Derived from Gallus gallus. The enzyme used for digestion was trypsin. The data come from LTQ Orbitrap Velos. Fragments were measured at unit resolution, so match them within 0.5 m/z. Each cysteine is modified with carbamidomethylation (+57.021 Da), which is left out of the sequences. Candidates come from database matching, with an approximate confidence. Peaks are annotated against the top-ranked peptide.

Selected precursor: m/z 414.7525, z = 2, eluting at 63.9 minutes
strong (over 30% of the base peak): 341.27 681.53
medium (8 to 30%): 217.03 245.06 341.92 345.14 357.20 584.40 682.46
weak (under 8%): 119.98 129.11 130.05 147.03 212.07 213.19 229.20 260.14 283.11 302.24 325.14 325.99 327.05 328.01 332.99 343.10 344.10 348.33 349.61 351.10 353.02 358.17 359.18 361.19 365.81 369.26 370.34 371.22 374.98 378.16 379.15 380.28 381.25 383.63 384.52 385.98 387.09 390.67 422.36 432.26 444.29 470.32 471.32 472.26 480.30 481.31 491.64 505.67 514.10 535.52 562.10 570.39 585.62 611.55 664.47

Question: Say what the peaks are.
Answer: 147.03 (y1 +K); 260.14 (y2 +L); 357.20 (y3 +P); 470.32 (y4 +I); 584.40 (y5 +N); 681.53 (y6 +P); 341.27 (y6 2+); 245.06 (b2 +FP); 359.18 (b3 +N); 472.26 (b4 +I); 130.05 (y1-NH3); 217.03 (a2); 444.29 (a4); 471.32 (y4 isotope)

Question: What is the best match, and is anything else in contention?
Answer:
- FPNIPLK (prob. 99%)

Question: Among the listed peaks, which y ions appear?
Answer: y1, y2, y3, y4, y5 and y6.

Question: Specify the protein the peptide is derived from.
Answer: VWFD domain-containing protein (MUC5ACL, A0A8V0ZTK4), residues 1380 to 1386.

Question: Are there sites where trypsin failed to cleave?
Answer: Zero.